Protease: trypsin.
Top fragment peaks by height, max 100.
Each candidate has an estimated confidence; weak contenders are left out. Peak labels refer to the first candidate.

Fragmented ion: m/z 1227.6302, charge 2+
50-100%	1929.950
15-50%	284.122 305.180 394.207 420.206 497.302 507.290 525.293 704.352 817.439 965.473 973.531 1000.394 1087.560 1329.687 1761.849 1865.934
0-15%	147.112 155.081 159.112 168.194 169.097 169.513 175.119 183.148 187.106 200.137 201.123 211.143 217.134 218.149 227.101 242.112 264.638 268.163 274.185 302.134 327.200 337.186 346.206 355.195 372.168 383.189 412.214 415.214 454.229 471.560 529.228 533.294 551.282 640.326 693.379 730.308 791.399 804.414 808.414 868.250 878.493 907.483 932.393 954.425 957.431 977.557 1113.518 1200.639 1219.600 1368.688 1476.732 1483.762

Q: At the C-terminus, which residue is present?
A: K = lysine.

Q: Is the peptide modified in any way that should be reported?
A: Yes. Modification list: oxidation on M12 and deamidation on N22.

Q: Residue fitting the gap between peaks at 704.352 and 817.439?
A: A gap of 113.087 fits leucine or isoleucine (L/I), residue mass 113.084.

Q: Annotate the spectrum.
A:
147.112,y1 +K
305.180,y3 +GT
420.206,y4 +N[+0.9840]
533.294,y5 +L
704.352,y7 +GN
817.439,y8 +L
973.531,y10 +GV
1087.560,y11 +N
1200.639,y12 +L
1329.687,y13 +E
1476.732,y14 +M[+15.9949]
1761.849,y17 +DVA
1929.950,y19 +PA
965.473,y19^2
412.214,b5
525.293,b6 +L
693.379,b8 +PA
808.414,b9 +D
907.483,b10 +V
1483.762,y15-64
394.207,b5-18
507.290,b6-18
497.302,a6
155.081,internal-GP
169.097,internal-PA
183.148,internal-PL-28
201.123,internal-LS
211.143,internal-PL
242.112,internal-SGP
268.163,internal-GPL
284.122,internal-PAD
327.200,internal-GVLG
355.195,internal-LSGP
383.189,internal-PADV
454.229,internal-PADVA

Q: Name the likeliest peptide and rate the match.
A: GLSGPLPADVAM[+15.9949]ELNGVLGNLN[+0.9840]GTK 0.98

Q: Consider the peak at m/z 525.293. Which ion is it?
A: The peak at m/z 525.293 belongs to b6, i.e. the first 6 residues (GLSGPL), charge 1+.

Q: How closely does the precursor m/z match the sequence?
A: By calculation the m/z is 1227.6309, which means an error of -0.5 ppm.